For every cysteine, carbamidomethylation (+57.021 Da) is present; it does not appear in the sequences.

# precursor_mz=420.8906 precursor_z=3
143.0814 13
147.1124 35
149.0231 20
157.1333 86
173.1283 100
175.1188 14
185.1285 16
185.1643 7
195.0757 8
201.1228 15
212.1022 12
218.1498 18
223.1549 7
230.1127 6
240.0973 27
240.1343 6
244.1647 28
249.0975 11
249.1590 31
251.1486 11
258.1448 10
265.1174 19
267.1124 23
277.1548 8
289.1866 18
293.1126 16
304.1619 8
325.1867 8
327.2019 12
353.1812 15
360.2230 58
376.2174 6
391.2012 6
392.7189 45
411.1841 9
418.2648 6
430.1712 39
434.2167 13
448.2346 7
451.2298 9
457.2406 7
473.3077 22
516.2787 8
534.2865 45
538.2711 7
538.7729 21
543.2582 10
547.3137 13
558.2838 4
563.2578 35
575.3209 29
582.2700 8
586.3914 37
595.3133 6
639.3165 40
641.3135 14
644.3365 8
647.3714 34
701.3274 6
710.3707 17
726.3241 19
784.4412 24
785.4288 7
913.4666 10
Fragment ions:
m/z 147.11: y1
m/z 376.22: y3
m/z 534.29: y5
m/z 647.37: y6
m/z 392.72: y7^2
m/z 913.47: y8
m/z 457.24: y8^2
m/z 538.77: y9^2
m/z 595.31: y10^2
m/z 185.13: b2
m/z 258.14: y2-17
m/z 516.28: y5-18
m/z 448.23: y8-18^2
m/z 434.22: b8-18^2
m/z 157.13: a2
m/z 430.17: internal-YEH
m/z 543.26: internal-LYEH
Suggested sequence: ALYEHLGTTQK
Match probability: 0.99
Competing matches: -
Modified residues: none; Elemental formula: C56H89N15O18; Explained intensity: 32%; Bond coverage: 8 of 10; Protein: Serine aminopeptidase S33 domain-containing protein (Bd3128, Q6MIM6); Observed mass: 1259.650 Da; Residues the ladder does not order: G7-T8, T9-Q10

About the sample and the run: Experimental condition: organism: Bdellovibrio bacteriovorus; material: cells; extract: whole cell extract; method: Q Exactive, HCD, 120 min gradient. The sample was digested using trypsin. The data were collected using HCD fragmentation.